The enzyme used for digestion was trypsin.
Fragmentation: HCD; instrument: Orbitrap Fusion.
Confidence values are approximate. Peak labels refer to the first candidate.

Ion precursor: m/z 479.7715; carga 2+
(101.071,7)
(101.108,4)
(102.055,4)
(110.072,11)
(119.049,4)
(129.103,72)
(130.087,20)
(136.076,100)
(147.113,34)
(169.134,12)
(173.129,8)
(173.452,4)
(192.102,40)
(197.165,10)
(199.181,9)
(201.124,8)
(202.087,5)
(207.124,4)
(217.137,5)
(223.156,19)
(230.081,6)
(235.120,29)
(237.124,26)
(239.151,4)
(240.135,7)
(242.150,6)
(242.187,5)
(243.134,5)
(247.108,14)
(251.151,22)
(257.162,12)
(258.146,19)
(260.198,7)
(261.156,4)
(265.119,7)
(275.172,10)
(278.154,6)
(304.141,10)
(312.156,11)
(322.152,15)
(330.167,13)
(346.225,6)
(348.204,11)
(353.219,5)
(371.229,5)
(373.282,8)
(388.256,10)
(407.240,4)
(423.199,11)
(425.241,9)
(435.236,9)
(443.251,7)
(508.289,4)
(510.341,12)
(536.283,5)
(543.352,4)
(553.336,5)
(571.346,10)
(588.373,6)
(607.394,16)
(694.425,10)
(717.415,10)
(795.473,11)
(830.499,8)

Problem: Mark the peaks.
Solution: immonium K 101.108; immonium H 110.072; y1-H2O 129.103; y1-NH3 130.087; immonium Y 136.076; y1 147.113; a2 237.124; y2-H2O 242.187; b2-H2O 247.108; y2 260.198; b2 265.119; int. SPH-H2O 304.141; int. SPH 322.152; int. PHI 348.204; y3 373.282; int. TSPH 423.199; int. SPHI 435.236; y4 510.341; y5 607.394; y6 694.425; y7 795.473

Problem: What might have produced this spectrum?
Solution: YTSPHILK
How sure: 99%
Close rivals: n/a

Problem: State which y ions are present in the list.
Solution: y1, y2, y3, y4, y5, y6 and y7.

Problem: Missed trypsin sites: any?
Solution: No, none.